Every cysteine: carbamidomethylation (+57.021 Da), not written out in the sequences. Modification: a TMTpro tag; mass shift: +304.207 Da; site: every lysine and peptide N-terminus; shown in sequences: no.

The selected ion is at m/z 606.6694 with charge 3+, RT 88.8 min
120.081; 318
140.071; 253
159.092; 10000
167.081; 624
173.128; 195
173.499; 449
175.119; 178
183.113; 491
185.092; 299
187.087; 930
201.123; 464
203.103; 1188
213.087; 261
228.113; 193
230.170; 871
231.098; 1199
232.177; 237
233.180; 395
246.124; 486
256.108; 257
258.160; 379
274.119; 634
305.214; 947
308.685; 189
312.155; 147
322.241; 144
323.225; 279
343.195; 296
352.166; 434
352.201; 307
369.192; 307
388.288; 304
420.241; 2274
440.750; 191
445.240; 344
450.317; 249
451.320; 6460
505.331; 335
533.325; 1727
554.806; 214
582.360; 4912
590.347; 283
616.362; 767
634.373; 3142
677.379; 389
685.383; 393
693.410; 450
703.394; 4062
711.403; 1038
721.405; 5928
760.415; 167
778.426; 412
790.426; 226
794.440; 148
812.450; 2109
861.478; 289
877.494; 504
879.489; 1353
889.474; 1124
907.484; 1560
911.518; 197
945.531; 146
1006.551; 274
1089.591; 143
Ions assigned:
ion	m/z
y1 +K	451.320
y2 +M	582.360
y3 +E	711.403
y4 +T	812.450
y5 +V	911.518
b1 +D	420.241
b2 +L	533.325
b3 +T	634.373
b4 +S	721.405
b5 +W	907.484
b6 +V	1006.551
y4-H2O	794.440
b3-H2O	616.362
b4-H2O	703.394
b5-H2O	889.474
b7-H2O	1089.591
a2	505.331
a4	693.410
a5	879.489
VT-CO internal	173.128
VT-H2O internal	183.113
VT internal	201.123
TE-CO internal	203.103
TE-H2O internal	213.087
TE internal	231.098
SW-CO internal	246.124
SW-H2O internal	256.108
SW internal	274.119
Imm-W	159.092
tag ion	305.214
Best hit: DLTSWVTEMK (prob. 99%)
Modifications: only the fixed ones; Molecular formula: C69[13C]14H134N14[15N]4O24S; Calculated mass: 1816.9890 Da; Cleavages seen: 9 of 9; Measured neutral mass: 1816.986 Da

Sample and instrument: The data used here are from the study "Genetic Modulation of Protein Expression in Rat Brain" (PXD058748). The sample was taken from Rattus norvegicus. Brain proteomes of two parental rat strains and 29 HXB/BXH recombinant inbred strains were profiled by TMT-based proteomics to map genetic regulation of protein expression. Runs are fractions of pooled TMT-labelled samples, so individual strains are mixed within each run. Recorded for this sample: material: whole brain. Proteolytic enzyme: trypsin. Instrument and fragmentation method: Orbitrap Fusion, HCD.